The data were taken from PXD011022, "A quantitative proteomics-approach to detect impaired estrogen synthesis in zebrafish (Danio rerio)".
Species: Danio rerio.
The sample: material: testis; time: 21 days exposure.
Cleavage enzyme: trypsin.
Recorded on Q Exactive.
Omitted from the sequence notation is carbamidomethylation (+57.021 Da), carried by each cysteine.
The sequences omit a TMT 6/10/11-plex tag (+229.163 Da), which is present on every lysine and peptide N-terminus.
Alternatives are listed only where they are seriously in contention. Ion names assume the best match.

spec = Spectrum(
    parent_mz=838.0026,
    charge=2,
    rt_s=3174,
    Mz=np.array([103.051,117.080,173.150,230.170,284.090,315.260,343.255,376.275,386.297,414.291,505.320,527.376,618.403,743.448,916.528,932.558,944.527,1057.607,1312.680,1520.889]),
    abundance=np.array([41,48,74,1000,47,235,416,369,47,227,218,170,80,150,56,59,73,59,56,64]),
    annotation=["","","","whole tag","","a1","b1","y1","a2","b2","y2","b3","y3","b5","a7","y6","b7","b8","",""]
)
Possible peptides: {"IALTDNSLIEK": "99%"}
Mods: only the fixed ones | Chemical formula: C69[13C]8H133N15[15N]2O23 | Mass error: -3.7 ppm | Matched intensity: 91% | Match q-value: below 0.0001 | From protein: Large ribosomal subunit protein uL30 (rpl7, Q6Q417) | Position in protein: 165-175 | Taxon: Danio rerio | Residues the ladder does not order: T4-D5, N6-S7